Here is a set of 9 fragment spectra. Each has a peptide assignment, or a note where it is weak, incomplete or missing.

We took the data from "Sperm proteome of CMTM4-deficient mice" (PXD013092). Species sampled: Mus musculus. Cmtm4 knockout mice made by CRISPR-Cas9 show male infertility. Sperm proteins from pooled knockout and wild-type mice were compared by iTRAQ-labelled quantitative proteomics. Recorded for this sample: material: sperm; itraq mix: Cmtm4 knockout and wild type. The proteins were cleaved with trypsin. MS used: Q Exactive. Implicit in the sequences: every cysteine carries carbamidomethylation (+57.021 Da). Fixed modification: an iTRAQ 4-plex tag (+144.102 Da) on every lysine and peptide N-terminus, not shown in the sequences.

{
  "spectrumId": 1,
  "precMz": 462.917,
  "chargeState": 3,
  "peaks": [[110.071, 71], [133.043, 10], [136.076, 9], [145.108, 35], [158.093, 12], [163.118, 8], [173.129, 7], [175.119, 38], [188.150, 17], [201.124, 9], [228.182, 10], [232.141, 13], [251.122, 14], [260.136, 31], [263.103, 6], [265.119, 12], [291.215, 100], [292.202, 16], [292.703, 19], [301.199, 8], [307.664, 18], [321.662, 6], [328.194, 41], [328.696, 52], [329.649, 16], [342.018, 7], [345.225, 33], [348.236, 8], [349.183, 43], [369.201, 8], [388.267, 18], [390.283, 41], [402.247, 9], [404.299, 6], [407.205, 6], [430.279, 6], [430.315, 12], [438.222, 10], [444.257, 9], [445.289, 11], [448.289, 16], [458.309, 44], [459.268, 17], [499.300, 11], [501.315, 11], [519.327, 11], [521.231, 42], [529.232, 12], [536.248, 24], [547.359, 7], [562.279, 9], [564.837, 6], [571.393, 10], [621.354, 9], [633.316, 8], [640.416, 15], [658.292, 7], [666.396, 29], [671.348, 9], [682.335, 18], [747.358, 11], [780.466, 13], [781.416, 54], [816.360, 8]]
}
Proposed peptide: SILISAHGN(+0.98)SSR, 98%
Formula: C55[13C]3H99N18[15N]O20
Share of listed intensity explained: 33%
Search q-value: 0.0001
From protein: Bisphosphoglycerate mutase (Bpgm, P15327)
Position in protein: 182-193
Organism: Mus musculus
Peak annotations: {"imm. H": 110.071, "cleaved tag": 145.108, "y1-NH3": 158.093, "y1": 175.119, "b1": 232.141, "y6^2": 329.649, "b2": 345.225, "y3": 349.183, "a3": 430.315, "b3": 458.309, "y5": 521.231, "b4": 571.393, "b5-H2O": 640.416, "y6": 658.292, "y8": 816.360}

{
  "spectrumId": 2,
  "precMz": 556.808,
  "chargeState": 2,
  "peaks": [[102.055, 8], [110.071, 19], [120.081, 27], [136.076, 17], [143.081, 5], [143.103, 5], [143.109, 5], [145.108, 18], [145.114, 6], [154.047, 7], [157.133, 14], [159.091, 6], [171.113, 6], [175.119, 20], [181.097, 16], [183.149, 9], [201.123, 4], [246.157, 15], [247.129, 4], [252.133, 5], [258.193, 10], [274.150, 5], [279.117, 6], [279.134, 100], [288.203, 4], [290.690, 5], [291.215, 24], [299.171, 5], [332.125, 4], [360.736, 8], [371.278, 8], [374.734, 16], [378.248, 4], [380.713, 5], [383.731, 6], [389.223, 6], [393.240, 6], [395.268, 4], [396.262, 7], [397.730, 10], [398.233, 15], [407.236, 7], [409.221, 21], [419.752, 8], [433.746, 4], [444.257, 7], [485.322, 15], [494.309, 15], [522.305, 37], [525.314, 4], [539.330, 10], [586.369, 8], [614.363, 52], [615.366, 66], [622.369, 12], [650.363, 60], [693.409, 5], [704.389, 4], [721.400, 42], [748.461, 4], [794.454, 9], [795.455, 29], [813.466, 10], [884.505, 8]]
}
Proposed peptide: TYLQALPY, 98%
Formula: C51[13C]3H81N10[15N]O14
Share of listed intensity explained: 38%
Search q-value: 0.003
From protein: NADH dehydrogenase [ubiquinone] iron-sulfur protein 2, mitochondrial (Ndufs2, Q91WD5)
Position in protein: 128-135
Organism: Mus musculus
Specificity: one end was not made by the enzyme
Peak annotations: {"imm. Y": 136.076, "cleaved tag": 145.108, "b1": 246.157, "y2": 279.134, "b2": 409.221, "a3": 494.309, "b3": 522.305, "a4": 622.369, "b4": 650.363, "a5": 693.409, "b5": 721.400}

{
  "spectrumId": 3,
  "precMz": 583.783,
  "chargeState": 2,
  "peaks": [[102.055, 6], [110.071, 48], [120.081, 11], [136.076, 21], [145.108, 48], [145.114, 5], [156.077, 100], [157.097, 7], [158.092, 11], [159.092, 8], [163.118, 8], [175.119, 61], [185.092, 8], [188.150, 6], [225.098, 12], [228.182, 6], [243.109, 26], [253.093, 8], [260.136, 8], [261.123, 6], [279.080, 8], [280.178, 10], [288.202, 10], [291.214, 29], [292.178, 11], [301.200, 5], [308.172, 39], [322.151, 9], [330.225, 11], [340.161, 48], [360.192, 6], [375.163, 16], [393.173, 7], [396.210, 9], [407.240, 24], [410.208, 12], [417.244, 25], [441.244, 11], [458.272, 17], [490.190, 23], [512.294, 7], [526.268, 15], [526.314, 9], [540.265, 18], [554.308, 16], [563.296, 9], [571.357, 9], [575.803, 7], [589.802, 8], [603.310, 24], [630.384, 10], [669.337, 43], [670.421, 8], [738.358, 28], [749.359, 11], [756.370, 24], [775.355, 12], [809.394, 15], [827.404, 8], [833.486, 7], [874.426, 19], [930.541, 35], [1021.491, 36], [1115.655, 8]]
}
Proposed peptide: YVFDSAPSH, 99%
Formula: C51[13C]3H75N12[15N]O16
Share of listed intensity explained: 49%
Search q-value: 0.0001
From protein: Ciliary microtubule associated protein 1A (Cimap1a, Q920N1)
Position in protein: 114-122
Organism: Mus musculus
Specificity: one end was not made by the enzyme
Peak annotations: {"imm. H": 110.071, "imm. F": 120.081, "imm. Y": 136.076, "cleaved tag": 145.108, "y1": 156.077, "internal PS-CO": 157.097, "internal PS": 185.092, "y2-H2O": 225.098, "y2": 243.109, "a1": 280.178, "b1": 308.172, "y3-H2O": 322.151, "y3": 340.161, "b2": 407.240, "a3": 526.314, "b3": 554.308, "b4": 669.337, "b5-H2O": 738.358, "b5": 756.370, "b6-H2O": 809.394, "b6": 827.404}

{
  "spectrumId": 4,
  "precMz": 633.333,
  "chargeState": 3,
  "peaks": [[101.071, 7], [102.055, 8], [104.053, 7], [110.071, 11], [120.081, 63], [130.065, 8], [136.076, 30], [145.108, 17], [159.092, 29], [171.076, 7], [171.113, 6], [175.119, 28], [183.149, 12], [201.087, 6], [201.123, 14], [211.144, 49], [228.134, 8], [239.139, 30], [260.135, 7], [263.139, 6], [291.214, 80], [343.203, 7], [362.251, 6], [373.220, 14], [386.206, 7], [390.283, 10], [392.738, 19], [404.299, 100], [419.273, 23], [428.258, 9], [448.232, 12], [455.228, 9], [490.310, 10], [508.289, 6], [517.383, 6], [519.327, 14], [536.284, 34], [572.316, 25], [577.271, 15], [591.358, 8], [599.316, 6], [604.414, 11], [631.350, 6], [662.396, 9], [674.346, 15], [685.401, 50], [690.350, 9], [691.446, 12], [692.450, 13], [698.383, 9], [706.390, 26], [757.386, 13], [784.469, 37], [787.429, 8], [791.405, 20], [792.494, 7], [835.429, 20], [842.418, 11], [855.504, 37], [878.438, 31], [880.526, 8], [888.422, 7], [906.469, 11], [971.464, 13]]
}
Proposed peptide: DLYVAEALSTLESWR via the M+1 peak, 99%
Formula: C83[13C]3H133N20[15N]O27
Share of listed intensity explained: 27%
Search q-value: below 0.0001
From protein: Outer dense fiber protein 2 (Odf2, A3KGV1)
Position in protein: 431-445
Organism: Mus musculus
Peak annotations: {"imm. E": 102.055, "imm. Y": 136.076, "cleaved tag": 145.108, "imm. W": 159.092, "y1": 175.119, "b1": 260.135, "b2": 373.220, "y3": 448.232, "a3": 508.289, "b3": 536.284, "y4": 577.271, "b5": 706.390, "y6": 791.405, "b6": 835.429, "y7": 878.438, "b7": 906.469}

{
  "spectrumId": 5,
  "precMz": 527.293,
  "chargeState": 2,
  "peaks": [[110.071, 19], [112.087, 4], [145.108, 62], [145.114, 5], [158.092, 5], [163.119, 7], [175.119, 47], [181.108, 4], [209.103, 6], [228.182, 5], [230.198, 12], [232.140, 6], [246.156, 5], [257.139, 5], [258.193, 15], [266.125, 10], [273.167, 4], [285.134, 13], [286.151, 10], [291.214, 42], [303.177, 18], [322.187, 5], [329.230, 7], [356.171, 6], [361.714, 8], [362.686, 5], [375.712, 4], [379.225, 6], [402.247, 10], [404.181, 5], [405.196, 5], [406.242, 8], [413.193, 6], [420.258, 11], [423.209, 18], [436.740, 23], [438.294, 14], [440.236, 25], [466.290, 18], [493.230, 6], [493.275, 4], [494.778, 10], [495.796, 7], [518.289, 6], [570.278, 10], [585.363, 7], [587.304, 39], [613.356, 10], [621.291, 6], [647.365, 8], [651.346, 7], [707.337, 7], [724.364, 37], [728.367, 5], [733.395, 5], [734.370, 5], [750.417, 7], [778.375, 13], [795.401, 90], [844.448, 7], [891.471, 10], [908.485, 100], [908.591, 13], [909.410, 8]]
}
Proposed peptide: IAHFHQR via the M+1 peak, 90%
Formula: C45[13C]3H73N16[15N]O10
Share of listed intensity explained: 62%
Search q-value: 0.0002
From protein: 2-amino-3-ketobutyrate coenzyme A ligase, mitochondrial (Gcat, O88986)
Position in protein: 116-122
Organism: Mus musculus
Peak annotations: {"imm. H": 110.071, "imm. R-NH3": 112.087, "cleaved tag": 145.108, "y1-NH3": 158.092, "y1": 175.119, "internal AH-CO": 181.108, "internal AH": 209.103, "a1": 230.198, "internal HF-CO": 257.139, "b1": 258.193, "internal HQ": 266.125, "internal HF": 285.134, "y2-NH3": 286.151, "y2": 303.177, "b2": 329.230, "internal AHF": 356.171, "y5^2": 362.686, "b5^2": 375.712, "internal FHQ": 413.193, "y3-NH3": 423.209, "a3": 438.294, "y3": 440.236, "b3": 466.290, "internal AHFH": 493.230, "precursor-NH3^2": 518.289, "y4-NH3": 570.278, "a4": 585.363, "y4": 587.304, "b4": 613.356, "y5-NH3": 707.337, "y5": 724.364, "b5": 750.417, "y6-NH3": 778.375, "y6": 795.401}

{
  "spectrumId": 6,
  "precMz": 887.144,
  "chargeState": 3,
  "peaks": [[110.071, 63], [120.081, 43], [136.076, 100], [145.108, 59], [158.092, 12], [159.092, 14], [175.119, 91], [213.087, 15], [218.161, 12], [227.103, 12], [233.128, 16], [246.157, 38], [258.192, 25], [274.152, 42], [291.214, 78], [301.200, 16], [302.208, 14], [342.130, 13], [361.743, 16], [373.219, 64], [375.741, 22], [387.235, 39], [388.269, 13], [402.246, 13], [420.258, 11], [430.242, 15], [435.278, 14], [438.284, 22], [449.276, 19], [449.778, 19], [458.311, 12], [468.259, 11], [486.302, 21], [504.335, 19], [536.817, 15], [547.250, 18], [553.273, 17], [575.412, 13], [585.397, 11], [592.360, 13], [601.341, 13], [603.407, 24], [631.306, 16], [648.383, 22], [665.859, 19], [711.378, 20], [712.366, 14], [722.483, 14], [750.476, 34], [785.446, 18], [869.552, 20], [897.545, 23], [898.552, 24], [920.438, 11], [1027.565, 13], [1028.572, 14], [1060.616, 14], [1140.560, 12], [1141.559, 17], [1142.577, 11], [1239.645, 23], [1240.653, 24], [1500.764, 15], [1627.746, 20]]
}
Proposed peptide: KSVFFYPPYPDEIHGVFAVR via the M+3 peak, 99%
Formula: C124[13C]6H186N28[15N]2O30
Share of listed intensity explained: 50%
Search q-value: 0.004
From protein: Arylsulfatase A (Arsa, P50428)
Position in protein: 370-389
Organism: Mus musculus
Peak annotations: {"imm. H": 110.071, "imm. F": 120.081, "imm. Y": 136.076, "cleaved tag": 145.108, "y1-NH3": 158.092, "y1": 175.119, "b3^2": 302.208, "internal PDE": 342.130, "b4^2": 375.741, "b5^2": 449.276, "b5^2+i": 449.778, "b2": 504.335, "a3": 575.412, "b3-H2O": 585.397, "b3": 603.407, "y6": 648.383, "a4": 722.483, "b4": 750.476, "y7": 785.446, "a5": 869.552, "b5": 897.545, "b5+i": 898.552, "y9": 1027.565, "y9+i": 1028.572, "b6": 1060.616, "y11": 1239.645, "y11+i": 1240.653}

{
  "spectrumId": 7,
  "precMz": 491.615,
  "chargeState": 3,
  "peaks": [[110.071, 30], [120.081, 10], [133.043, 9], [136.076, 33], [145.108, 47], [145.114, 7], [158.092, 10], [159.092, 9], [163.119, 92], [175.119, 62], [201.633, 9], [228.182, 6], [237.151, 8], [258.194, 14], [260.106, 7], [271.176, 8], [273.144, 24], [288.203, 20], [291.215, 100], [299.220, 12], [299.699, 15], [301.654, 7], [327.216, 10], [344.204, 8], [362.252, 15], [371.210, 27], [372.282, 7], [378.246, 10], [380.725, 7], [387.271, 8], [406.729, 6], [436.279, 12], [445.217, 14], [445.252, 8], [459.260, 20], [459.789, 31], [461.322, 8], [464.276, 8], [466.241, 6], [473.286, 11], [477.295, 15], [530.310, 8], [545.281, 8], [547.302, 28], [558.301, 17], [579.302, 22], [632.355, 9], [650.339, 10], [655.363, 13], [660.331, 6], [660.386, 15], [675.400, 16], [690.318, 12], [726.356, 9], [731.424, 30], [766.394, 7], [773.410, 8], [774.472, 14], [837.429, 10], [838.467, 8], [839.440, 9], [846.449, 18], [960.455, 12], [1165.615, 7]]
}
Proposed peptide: ASGANGGLRAARAR via the M+1 peak, 55%
Peak annotations: {"cleaved tag": 145.108, "y1-NH3": 158.092, "y1": 175.119, "y3^2": 201.633, "y4^2": 237.151, "y9^2": 464.276, "b5": 545.281}

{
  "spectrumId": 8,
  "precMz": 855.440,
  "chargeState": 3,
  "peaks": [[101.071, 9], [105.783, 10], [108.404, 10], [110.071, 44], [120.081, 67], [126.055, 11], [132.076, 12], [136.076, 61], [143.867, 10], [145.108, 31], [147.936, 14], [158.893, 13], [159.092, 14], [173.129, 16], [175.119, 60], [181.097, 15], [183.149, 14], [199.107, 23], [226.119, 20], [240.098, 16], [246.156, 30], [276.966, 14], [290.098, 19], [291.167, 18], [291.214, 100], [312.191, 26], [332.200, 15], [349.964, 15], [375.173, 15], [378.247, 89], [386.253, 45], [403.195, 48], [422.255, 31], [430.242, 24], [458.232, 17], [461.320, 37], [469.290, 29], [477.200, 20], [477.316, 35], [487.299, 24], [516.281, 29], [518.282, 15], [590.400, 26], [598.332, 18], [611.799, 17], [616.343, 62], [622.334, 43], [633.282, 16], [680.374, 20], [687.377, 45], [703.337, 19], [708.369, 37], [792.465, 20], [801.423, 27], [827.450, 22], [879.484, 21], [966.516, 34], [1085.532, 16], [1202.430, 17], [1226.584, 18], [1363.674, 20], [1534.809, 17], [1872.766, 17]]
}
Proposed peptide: AVATEANNSTFFSISSSDLVSK via the M+1 peak, 99%
Formula: C106[13C]6H179N27[15N]2O39
Share of listed intensity explained: 42%
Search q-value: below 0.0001
From protein: Vacuolar protein sorting-associated protein 4B (Vps4b, P46467)
Position in protein: 186-207
Organism: Mus musculus
Peak annotations: {"imm. F": 120.081, "cleaved tag": 145.108, "internal SSD": 290.098, "y1": 291.214, "y2": 378.247, "b3": 386.253, "b4-H2O": 469.290, "y3": 477.316, "b4": 487.299, "y4": 590.400, "b5-H2O": 598.332, "b5": 616.343, "b6": 687.377, "y6": 792.465, "b7": 801.423, "y7": 879.484, "y8": 966.516, "b10-H2O": 1085.532}

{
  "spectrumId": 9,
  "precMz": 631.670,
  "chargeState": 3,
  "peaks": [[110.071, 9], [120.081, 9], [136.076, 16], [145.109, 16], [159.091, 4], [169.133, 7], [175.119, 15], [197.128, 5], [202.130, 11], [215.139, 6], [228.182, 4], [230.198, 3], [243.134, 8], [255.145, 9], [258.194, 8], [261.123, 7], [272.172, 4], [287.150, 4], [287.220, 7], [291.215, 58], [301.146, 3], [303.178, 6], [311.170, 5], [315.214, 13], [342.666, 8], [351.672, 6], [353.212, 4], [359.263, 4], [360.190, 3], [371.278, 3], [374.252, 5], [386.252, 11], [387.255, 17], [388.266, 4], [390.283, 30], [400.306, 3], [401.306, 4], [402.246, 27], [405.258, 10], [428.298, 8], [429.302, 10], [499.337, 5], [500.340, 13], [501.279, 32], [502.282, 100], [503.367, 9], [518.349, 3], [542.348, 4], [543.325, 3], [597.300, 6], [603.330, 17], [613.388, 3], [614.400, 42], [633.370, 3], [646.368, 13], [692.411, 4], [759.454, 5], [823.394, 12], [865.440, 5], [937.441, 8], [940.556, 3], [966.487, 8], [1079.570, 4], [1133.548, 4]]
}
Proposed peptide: SAVPFLPVNPEYSATR via the M+1 peak, 98%
Formula: C84[13C]3H134N21[15N]O25
Share of listed intensity explained: 20%
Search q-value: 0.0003
From protein: ARF GTPase-activating protein GIT1 (Git1, Q68FF6)
Position in protein: 319-334
Organism: Mus musculus
Peak annotations: {"imm. F": 120.081, "imm. Y": 136.076, "cleaved tag": 145.109, "y1": 175.119, "b2": 303.178, "a3": 374.252, "b3": 402.246, "y5": 597.300, "b5": 646.368, "b6": 759.454, "y7": 823.394, "y8": 937.441, "y10": 1133.548}